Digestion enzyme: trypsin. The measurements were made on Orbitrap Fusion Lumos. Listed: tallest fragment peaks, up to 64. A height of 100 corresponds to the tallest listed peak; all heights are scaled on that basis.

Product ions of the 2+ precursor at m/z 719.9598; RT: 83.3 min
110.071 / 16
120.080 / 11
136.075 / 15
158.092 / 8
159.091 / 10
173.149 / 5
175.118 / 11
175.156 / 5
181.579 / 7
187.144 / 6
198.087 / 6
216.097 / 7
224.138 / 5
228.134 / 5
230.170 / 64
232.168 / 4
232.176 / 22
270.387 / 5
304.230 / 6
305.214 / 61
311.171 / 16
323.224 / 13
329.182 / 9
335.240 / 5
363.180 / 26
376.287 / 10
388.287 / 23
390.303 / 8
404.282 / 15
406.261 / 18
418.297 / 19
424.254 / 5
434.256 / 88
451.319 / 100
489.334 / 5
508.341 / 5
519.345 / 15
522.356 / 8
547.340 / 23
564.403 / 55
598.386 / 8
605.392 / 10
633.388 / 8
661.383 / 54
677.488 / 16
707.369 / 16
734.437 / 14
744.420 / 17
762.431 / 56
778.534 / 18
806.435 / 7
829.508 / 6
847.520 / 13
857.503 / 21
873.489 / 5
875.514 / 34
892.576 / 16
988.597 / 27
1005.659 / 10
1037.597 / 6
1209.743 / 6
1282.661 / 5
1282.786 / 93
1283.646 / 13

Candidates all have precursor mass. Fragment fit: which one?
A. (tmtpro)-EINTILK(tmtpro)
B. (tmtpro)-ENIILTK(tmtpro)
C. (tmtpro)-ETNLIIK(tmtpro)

Answer: A
b and y ions matched: 12 for A, 6 for B and 8 for C.

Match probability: 0.99
Ions assigned: 451.319 is y1 | 434.256 is b1 | 305.214 is cleaved tag | 762.431 is b4 | 564.403 is y2 | 661.383 is b3 | 875.514 is b5 | 988.597 is b6 | 547.340 is b2 | 857.503 is b5-H2O | 406.261 is a1 | 778.534 is y4 | 744.420 is b4-H2O | 677.488 is y3 | 892.576 is y5 | 311.171 is internal-INT-H2O | 519.345 is a2 | 734.437 is a4 | 847.520 is a5 | 1005.659 is y6 | 329.182 is internal-INT | 633.388 is a3 | 216.097 is internal-NT | 198.087 is internal-NT-H2O | 228.134 is internal-IN